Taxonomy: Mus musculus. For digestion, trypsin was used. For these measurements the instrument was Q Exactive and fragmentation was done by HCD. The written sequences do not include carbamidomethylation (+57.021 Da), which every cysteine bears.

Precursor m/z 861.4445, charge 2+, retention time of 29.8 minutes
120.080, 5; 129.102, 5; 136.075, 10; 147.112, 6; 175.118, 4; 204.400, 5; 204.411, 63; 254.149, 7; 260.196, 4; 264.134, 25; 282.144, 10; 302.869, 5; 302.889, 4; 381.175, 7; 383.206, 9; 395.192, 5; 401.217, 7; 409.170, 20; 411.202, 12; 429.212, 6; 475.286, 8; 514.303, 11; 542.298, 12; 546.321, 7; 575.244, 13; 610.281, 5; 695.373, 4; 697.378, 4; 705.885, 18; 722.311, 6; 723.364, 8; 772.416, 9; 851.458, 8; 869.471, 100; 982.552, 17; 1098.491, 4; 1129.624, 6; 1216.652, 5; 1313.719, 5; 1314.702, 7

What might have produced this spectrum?
(-17.03)-QEAPPSFLPPEASQLK - probable

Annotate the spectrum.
{"147.112": "y1 +K", "260.196": "y2 +L", "475.286": "y4 +SQ", "546.321": "y5 +A", "772.416": "y7 +PE", "869.471": "y8 +P", "982.552": "y9 +L", "1129.624": "y10 +F", "1216.652": "y11 +S", "705.885": "y13++ +PP", "409.170": "b4", "129.102": "y1-H2O", "851.458": "y8-H2O", "575.244": "b6-H2O", "722.311": "b7-H2O", "381.175": "a4", "264.134": "internal PPS-H2O", "282.144": "internal PPS", "395.192": "internal EAPP", "429.212": "internal PPSF", "542.298": "internal PPSFL", "610.281": "internal PPEASQ", "120.080": "immonium F"}

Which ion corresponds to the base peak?
The signal at m/z 869.471 corresponds to y8, namely the last 8 residues (PPEASQLK), charge 1+.

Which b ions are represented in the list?
b4.

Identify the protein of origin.
Heterogeneous nuclear ribonucleoprotein U-like protein 1 (Hnrnpul1, Q8VDM6), residues 148 to 163.